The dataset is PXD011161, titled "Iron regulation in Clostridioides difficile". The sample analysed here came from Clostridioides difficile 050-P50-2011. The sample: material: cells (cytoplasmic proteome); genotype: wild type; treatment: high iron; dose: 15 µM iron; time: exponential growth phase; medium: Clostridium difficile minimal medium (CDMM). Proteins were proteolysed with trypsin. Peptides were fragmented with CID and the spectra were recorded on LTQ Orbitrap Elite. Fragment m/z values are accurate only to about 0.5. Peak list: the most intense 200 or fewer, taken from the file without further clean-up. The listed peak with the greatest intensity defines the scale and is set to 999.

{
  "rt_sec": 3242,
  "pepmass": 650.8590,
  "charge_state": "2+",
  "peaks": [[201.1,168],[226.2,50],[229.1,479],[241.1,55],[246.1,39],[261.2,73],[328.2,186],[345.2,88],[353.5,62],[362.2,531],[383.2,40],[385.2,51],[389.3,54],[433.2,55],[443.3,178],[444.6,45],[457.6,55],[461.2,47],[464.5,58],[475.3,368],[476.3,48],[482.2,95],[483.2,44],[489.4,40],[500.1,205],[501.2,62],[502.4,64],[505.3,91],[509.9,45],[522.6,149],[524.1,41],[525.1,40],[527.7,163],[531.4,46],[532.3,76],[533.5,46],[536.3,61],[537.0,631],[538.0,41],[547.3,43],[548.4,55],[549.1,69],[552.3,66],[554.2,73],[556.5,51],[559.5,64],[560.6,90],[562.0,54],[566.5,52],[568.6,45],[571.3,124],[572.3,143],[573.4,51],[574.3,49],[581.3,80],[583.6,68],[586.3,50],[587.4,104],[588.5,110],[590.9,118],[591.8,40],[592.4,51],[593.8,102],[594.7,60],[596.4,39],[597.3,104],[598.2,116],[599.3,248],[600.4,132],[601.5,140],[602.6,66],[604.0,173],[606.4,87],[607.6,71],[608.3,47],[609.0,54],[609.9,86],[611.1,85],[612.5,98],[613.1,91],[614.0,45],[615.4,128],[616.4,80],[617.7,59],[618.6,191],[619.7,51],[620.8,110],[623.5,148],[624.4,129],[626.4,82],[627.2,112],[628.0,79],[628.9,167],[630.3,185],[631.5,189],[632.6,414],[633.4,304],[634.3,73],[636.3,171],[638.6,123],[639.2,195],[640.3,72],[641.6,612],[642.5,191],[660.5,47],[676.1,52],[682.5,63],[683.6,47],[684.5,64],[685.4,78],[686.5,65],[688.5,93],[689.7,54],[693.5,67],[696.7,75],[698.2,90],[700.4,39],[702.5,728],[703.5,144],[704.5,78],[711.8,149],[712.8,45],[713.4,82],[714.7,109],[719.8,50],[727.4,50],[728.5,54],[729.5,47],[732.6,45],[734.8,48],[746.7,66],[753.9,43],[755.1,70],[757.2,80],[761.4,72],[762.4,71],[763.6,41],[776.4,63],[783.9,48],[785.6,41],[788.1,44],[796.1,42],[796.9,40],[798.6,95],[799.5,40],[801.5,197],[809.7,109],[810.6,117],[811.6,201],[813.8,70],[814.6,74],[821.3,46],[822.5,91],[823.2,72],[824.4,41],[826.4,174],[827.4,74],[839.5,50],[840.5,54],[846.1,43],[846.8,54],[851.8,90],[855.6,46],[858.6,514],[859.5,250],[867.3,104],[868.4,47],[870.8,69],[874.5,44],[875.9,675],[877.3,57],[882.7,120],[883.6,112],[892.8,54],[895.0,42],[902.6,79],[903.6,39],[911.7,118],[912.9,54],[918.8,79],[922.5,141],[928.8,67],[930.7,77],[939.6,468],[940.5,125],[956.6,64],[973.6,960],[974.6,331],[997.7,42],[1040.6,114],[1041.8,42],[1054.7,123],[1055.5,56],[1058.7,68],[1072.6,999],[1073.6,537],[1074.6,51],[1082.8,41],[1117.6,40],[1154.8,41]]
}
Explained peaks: y2 +NK at 261.2 | y3 +T at 362.2 | y4 +I at 475.3 | y5 +L at 588.5 | y6 +N at 702.5 | y7 +V at 801.5 | y8 +G at 858.6 | y9 +N(+0.98) at 973.6 | y10 +V at 1072.6 | y10(2+) at 537.0 | y11(2+) +E at 601.5 | b2 +VE at 229.1 | b3 +V at 328.2 | b4 +N(+0.98) at 443.3 | b5 +G at 500.1 | b6 +V at 599.3 | b7 +N at 713.4 | b8 +L at 826.4 | b9 +I at 939.6 | b10 +T at 1040.6 | y3-17 at 345.2 | y8-18 at 840.5 | b5-18 at 482.2 | b6-18 at 581.3 | b9-17 at 922.5 | a2 at 201.1 | y5-17 or a6 at 571.3 | prec-18(2+) at 641.6 | y4 isotope at 476.3 | b5 isotope at 501.2 | y6 isotope at 703.5 | b8 isotope at 827.4 | y8 isotope at 859.5 | b9 isotope at 940.5 | y9 isotope at 974.6 | b10 isotope at 1041.8 | y10 isotope at 1073.6
Proposed peptide: VEVN(+0.98)GVNLITNK, 0.99
Modifications: deamidation on N4
Molecular formula: C56H97N15O20
Theoretical neutral mass: 1299.7034 Da
Matched intensity: 44%
Backbone bonds with an ion: 10 of 11
Protein's organism: Clostridioides difficile
Order not fixed by the main ion series: N11-K12